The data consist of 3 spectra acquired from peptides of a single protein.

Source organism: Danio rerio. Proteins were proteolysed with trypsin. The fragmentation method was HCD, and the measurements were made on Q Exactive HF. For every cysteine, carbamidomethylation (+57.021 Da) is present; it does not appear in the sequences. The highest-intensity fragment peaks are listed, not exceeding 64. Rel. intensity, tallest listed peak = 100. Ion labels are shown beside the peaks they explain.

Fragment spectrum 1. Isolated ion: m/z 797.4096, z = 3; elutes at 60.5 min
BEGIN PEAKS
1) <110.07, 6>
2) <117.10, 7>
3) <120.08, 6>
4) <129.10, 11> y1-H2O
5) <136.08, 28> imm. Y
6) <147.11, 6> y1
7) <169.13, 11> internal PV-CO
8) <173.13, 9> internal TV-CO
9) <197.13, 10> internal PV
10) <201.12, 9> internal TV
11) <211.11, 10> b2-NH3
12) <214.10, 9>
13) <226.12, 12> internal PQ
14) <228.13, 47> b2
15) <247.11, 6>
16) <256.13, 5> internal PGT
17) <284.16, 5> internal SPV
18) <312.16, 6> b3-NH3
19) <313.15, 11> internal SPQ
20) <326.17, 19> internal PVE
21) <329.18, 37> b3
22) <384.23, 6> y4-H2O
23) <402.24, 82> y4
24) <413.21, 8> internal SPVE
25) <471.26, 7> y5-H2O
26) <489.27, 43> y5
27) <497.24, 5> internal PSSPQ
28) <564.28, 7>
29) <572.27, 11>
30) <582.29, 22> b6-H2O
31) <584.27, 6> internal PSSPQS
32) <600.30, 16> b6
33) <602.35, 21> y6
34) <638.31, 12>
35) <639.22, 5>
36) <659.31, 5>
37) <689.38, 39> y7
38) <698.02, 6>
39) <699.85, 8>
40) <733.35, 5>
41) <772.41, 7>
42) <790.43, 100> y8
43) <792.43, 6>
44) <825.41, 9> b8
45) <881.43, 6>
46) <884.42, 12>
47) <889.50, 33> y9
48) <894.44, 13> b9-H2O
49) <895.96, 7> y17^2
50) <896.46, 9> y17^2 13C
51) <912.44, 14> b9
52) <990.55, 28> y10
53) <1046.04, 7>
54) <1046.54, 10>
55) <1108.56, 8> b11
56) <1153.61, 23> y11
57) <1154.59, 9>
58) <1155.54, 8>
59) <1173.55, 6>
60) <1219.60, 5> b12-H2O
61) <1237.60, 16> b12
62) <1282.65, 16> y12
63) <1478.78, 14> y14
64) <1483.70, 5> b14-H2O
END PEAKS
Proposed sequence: VQTPSSPQSPVEYTVTSLSPGTK
How sure: 0.99

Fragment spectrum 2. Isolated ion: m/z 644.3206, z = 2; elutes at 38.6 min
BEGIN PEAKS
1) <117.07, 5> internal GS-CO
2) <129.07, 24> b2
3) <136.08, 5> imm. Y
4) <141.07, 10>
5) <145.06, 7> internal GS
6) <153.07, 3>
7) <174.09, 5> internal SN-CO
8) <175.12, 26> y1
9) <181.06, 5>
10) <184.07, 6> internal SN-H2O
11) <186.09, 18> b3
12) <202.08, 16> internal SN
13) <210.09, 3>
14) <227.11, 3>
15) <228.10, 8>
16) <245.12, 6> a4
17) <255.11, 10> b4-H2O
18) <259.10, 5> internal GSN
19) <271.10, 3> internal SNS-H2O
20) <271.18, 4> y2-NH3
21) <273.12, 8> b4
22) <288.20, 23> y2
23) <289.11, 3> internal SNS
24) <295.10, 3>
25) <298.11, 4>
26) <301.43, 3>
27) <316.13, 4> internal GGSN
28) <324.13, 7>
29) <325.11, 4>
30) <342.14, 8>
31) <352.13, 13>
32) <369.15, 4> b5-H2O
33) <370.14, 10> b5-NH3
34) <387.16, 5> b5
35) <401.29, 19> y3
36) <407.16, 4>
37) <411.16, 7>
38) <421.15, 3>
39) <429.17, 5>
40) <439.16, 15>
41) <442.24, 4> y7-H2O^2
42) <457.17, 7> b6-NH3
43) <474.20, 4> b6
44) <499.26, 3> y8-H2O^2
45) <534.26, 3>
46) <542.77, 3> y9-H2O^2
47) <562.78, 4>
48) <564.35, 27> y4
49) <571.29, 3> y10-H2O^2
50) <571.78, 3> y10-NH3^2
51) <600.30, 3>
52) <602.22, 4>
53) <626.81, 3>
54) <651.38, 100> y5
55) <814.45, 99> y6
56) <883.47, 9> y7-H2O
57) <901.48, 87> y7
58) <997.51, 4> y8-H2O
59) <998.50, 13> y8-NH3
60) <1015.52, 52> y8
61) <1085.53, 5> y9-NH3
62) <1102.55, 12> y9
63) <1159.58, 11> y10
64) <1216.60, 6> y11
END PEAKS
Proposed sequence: AGGSNSYSYILR
How sure: 0.99

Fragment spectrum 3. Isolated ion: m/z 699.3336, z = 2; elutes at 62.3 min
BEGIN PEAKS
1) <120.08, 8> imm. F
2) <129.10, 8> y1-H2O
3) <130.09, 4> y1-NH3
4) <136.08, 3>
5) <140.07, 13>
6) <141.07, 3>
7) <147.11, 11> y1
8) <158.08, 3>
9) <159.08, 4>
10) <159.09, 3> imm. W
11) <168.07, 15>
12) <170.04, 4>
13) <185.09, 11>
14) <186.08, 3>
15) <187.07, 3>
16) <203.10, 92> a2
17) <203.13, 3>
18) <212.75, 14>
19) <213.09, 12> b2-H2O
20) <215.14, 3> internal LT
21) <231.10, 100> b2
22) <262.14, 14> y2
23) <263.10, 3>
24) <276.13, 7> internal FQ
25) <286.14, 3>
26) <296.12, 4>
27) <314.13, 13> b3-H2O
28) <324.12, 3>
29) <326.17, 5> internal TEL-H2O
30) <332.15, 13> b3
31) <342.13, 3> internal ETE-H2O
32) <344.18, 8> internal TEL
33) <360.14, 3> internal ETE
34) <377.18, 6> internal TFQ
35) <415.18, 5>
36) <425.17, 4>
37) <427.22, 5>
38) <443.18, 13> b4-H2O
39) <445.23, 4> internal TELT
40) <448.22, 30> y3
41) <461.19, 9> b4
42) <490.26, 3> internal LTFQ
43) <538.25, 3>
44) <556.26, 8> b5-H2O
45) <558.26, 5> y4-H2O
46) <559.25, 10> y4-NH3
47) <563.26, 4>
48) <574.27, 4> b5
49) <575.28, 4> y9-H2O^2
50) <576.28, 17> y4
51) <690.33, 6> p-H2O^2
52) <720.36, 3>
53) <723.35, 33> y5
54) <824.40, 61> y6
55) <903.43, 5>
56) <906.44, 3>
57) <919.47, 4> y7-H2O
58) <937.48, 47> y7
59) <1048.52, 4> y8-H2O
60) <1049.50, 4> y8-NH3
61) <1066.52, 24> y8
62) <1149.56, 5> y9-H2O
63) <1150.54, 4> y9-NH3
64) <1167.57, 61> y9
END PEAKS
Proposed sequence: TETELTFQWDK
How sure: 0.99

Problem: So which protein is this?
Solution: protein-tyrosine-phosphatase (ptprh, A0A8M6YYB8).

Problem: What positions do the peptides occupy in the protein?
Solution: TETELTFQWDK (33-43), AGGSNSYSYILR (44-55), VQTPSSPQSPVEYTVTSLSPGTK (230-252).

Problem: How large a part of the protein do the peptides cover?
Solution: The peptides cover 46 of the 1068 residues, i.e. 4%.